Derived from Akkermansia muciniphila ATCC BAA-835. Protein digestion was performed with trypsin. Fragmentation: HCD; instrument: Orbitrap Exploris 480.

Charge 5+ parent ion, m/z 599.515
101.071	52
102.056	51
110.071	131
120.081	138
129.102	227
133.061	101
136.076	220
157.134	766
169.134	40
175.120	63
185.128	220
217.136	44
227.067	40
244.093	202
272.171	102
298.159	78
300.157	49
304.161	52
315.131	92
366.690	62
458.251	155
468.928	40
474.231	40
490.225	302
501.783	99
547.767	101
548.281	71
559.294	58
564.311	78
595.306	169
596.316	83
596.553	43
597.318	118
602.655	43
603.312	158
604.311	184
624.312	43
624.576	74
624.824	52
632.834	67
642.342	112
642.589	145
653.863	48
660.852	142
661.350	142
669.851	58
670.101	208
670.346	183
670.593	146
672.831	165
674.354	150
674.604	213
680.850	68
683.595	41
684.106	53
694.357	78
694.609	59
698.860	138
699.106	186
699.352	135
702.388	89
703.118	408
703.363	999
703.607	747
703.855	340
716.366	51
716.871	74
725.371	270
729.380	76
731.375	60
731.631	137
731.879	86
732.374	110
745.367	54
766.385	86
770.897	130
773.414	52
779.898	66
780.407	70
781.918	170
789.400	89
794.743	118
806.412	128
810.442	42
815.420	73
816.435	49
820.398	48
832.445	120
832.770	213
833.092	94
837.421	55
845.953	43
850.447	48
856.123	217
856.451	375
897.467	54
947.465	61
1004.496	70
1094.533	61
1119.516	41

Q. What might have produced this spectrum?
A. ALDQAIQRYEDKIEILFSQHHWPR
Estimated confidence: 99%

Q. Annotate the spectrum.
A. [(101.071, "immonium Q"), (102.056, "immonium E"), (110.071, "immonium H"), (120.081, "immonium F"), (136.076, "immonium Y"), (157.134, "a2"), (175.120, "y1"), (185.128, "b2"), (272.171, "y2"), (298.159, "y4++"), (300.157, "b3"), (315.131, "internal-DQA"), (366.690, "y5++"), (458.251, "y3"), (474.231, "y7++"), (547.767, "y8++"), (564.311, "y13+++"), (595.306, "y4"), (596.316, "b15+++"), (602.655, "y14+++"), (604.311, "y9++"), (660.852, "y10++"), (661.350, "y10++ M+1"), (716.366, "b12++"), (716.871, "y11-NH3++"), (725.371, "y11++"), (732.374, "y5"), (773.414, "y12-NH3++"), (781.918, "y12++"), (794.743, "y18+++"), (832.445, "y19+++"), (837.421, "b14++"), (845.953, "y13++"), (856.123, "y20+++"), (856.451, "y20+++ M+1"), (947.465, "y7"), (1094.533, "y8")]

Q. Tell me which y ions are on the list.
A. y1, y2, y3, y4, y5, y7, y8, y9, y10, y11, y12, y13, y14, y18, y19 and y20.

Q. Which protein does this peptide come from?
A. Alkyl sulfatase and related hydrolase-like protein (Amuc_2022, B2UP61), residues 221 to 244.